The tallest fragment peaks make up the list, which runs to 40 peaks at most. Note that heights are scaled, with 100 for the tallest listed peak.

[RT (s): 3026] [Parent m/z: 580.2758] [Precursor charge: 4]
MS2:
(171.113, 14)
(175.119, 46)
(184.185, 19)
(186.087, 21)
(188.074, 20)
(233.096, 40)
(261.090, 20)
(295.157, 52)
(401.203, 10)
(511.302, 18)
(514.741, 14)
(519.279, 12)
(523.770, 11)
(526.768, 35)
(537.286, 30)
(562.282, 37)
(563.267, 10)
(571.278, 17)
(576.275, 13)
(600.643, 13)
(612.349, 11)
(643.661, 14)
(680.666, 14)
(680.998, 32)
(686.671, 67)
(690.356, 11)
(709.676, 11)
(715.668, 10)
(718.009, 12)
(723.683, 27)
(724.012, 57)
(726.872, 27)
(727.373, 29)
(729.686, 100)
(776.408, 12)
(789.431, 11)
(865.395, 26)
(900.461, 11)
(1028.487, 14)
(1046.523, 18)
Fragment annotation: 175.119 = y1 | 295.157 = y4^2+ | 401.203 = y9^3+ | 900.461 = y14^2+ | 600.643 = y14^3+ | 643.661 = y15^3+ | 686.671 = y16^3+ | 729.686 = y17^3+ | 261.090 = b2 | 865.395 = b14^2+ | 233.096 = a2
ID: MEEEERLAEQQRAEERER
Reliability: fairly high, 90%
Formula: C91H152N32O37S
Monoisotopic mass: 2317.0717 Da
Intensity explained: 41%
Bonds covered: 7 of 17
From protein: Plectin (PLEC, Q15149)
Protein's organism: Homo sapiens
Stretches of unproven order: E5-E9, Q10-E14, E15-E17

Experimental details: Organism of origin: Homo sapiens. Recorded for this sample: material: high-grade serous ovarian tumour tissue; clinical group: high-grade serous ovarian cancer. The protein sample was treated with trypsin for digestion. Spectra were acquired by HCD fragmentation.